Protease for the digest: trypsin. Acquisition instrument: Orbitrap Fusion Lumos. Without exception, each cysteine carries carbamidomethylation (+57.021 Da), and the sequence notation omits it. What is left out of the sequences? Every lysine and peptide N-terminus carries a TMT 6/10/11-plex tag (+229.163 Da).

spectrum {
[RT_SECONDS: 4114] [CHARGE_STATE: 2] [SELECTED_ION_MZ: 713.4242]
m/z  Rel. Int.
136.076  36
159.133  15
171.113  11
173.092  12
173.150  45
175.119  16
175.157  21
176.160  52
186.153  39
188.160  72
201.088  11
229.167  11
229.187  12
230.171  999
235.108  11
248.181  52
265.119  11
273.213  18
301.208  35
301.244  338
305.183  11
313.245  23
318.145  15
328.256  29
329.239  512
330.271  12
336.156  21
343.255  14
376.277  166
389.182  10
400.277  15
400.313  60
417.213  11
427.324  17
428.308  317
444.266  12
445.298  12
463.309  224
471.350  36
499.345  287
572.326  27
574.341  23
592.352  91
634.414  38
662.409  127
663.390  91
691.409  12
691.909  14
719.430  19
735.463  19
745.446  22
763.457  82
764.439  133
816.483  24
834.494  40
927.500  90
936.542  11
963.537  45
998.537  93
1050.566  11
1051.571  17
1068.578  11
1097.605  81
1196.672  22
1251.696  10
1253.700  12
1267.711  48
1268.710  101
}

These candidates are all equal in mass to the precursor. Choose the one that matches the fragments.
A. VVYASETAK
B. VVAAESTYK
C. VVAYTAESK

C.

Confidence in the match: 0.99
Peak labels:
136.076 imm(Y)
171.113 int(VA)
173.092 int(TA)
201.088 int(AE)
230.171 whole tag
235.108 int(AY)
265.119 int(YT)
301.244 a1+
318.145 int(AYT-H2O)
329.239 b1+
336.156 int(AYT)
376.277 y1+
400.313 a2+
428.308 b2+
445.298 y2-H2O+
463.309 y2+
471.350 a3+
499.345 b3+
574.341 y3-H2O+
592.352 y3+
634.414 a4+
662.409 b4+
663.390 y4+
735.463 a5+
745.446 b5-H2O+
763.457 b5+
764.439 y5+
816.483 b6-H2O+
834.494 b6+
927.500 y6+
963.537 b7+
998.537 y7+
1050.566 b8+
1097.605 y8+